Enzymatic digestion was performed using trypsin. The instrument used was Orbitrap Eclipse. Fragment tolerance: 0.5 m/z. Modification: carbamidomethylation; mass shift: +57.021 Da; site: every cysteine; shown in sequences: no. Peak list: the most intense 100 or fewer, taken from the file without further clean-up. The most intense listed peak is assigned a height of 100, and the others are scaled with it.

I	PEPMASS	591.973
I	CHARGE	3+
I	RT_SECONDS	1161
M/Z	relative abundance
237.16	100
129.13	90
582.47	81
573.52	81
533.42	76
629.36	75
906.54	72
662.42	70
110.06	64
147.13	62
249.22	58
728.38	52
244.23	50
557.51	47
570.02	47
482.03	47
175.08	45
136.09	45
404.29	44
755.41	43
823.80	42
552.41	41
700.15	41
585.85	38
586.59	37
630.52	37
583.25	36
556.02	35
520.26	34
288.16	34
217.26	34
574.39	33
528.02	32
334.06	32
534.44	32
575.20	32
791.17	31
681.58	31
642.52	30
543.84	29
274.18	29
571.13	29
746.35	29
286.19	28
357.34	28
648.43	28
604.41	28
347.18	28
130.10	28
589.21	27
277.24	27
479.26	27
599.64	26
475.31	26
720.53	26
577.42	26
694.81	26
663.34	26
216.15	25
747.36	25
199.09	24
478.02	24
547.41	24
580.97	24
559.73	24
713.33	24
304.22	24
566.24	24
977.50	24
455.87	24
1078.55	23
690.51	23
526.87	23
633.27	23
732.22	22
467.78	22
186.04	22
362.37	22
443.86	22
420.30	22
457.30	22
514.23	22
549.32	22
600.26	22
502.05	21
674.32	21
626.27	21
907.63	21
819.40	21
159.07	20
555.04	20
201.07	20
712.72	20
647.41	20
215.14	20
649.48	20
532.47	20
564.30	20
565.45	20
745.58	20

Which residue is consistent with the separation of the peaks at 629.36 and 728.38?
The residue matching the gap of 99.02 is valine (V), residue mass 99.07.

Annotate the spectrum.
{"147.13": "y1+", "713.33": "y5+", "357.34": "y5++", "475.31": "y7++", "573.52": "y9++", "286.19": "b2+", "629.36": "b5+", "728.38": "b6+", "482.03": "b8++", "681.58": "b11++", "129.13": "y1-H2O+", "110.06": "H immonium", "136.09": "Y immonium", "630.52": "b5+ 13C"}

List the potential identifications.
ERTIEVPHVHYEHK
Confidence in the match: secure

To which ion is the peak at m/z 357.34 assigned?
m/z 357.34: y5++, the last 5 residues (HYEHK), charge 2+.

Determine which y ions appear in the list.
y1, y5, y7 and y9.